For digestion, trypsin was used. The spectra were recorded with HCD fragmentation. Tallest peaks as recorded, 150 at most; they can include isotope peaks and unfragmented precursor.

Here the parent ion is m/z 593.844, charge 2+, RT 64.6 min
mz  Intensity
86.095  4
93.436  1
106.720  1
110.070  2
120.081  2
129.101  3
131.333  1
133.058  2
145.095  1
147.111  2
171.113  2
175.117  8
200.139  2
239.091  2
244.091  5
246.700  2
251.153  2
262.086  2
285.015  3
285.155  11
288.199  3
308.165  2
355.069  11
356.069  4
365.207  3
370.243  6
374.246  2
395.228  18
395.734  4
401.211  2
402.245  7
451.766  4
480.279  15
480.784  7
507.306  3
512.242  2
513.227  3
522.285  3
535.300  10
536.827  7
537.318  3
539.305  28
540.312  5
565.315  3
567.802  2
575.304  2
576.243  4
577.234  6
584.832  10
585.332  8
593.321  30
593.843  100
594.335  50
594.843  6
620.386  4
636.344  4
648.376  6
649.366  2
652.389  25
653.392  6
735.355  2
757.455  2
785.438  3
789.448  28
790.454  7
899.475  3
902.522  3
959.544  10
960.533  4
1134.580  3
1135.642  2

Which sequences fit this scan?
GGIGLHIHNIR
Confidence: 0.99

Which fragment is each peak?
y1 175.117
y2 288.199
y3 402.245
y4 539.305
y5 652.389
y6 789.448
y6 2+ 395.228
y7 902.522
y7 2+ 451.766
y8 959.544
y8 2+ 480.279
y9 2+ 536.827
b4 285.155
b6 535.300
b7 648.376
b8 785.438
b9 899.475
y4-NH3 522.285
a3 200.139
a7 620.386
p-H2O 2+ 584.832
p 2+ 593.843
int. GI 171.113
imm L/I 86.095
imm H 110.070
y8 2+ isotope 480.784
y4 isotope 540.312
p-H2O 2+ isotope 585.332
y5 isotope 653.392
y6 isotope 790.454

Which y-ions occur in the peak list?
y1, y2, y3, y4, y5, y6, y7, y8 and y9.

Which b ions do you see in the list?
b4, b6, b7, b8 and b9.

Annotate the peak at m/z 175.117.
Assignment for m/z 175.117: y1, i.e. the last residue (R), charge 1+.

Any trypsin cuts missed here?
None.